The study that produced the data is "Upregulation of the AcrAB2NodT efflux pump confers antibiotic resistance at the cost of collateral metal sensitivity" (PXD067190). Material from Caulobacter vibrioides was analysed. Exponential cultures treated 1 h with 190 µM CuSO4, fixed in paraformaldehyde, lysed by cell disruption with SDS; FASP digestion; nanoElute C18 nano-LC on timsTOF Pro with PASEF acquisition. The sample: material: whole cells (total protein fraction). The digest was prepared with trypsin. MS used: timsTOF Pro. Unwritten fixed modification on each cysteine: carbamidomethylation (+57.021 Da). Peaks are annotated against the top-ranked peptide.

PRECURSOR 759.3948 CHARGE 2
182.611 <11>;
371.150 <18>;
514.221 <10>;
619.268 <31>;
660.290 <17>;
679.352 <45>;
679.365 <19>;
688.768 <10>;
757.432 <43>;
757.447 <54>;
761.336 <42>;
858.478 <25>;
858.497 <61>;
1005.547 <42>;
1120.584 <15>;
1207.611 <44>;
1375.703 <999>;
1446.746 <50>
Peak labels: y7 (757.45) | y8 (858.50) | y9 (1005.55) | y10 (1120.58) | y11 (1207.61) | y13 (1375.70) | y14 (1446.75) | b7 (660.29) | b8 (761.34) | y13-H2O^2+ (679.35) | int. PASDFT (619.27)
Leading candidate: AAPASDFTPSAEIIK (confident)
Modifications: none
Elemental formula: C68H108N16O23
Calculated monoisotopic mass: 1516.7773 Da
Source protein: Peptidase M28 domain-containing protein (CC_2840, Q9A4J1)
Protein positions: 43-57
Measured neutral mass: 1516.775 Da
Stretches of unproven order: P3-A4, P9-K15